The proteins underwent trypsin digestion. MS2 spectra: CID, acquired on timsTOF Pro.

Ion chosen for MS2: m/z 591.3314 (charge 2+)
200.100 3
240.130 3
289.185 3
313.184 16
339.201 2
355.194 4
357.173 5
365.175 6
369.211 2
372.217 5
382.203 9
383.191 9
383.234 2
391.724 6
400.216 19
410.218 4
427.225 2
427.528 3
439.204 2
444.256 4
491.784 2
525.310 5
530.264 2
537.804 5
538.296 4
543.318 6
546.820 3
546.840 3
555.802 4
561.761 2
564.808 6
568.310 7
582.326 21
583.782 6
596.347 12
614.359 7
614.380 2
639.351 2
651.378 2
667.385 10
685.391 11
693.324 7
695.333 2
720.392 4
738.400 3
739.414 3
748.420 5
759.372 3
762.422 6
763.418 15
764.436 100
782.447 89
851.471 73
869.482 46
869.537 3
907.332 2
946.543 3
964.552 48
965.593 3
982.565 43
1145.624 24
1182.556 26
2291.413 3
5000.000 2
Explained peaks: nothing assigned
Ranking: no reliable match